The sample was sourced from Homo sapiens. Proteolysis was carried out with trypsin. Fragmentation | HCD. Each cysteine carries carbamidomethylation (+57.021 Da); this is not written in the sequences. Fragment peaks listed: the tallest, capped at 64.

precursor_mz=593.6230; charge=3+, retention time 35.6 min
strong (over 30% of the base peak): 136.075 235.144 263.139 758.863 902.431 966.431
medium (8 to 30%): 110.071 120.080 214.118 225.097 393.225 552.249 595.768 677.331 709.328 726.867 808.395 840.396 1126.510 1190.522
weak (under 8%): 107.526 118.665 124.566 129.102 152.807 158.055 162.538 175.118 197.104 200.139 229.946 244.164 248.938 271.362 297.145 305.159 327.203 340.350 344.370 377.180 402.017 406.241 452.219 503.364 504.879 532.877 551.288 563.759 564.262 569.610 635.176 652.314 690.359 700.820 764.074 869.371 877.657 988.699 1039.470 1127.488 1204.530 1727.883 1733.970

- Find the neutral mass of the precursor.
  The neutral mass is 1777.847 Da, from (m/z − 1.00728) × 3.

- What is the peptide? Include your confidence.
  - VYVNISHPDM[Oxidation]VDFAR 99%

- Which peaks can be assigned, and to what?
  Imm-H = 110.071, Imm-F = 120.080, Imm-Y = 136.075, y1+ = 175.118, int SH-CO = 197.104, int VN = 214.118, int SH = 225.097, a2+ = 235.144, b2+ = 263.139, int VNI = 327.203, int YVN = 377.180, y3+ = 393.225, y9++ = 552.249, y10++ = 595.768, y11++ = 652.314, y12-CH4SO++ = 677.331, y6-CH4SO+ = 690.359, y12-NH3++ = 700.820, y12++ = 709.328, y13-CH4SO++ = 726.867, y13++ = 758.863, y14-CH4SO++ = 808.395, y14++ = 840.396, y7+ = 869.371, y8-CH4SO+ = 902.431, y8+ = 966.431, y10+ = 1190.522

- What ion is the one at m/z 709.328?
  Peak m/z 709.328 -> y12++: the last 12 residues (NISHPDMVDFAR), charge 2+.

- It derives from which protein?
  Lymphotoxin-beta (LTB, Q06643), residues 219 to 233.

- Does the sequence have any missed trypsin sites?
  Missed sites: 0.

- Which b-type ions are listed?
  b2.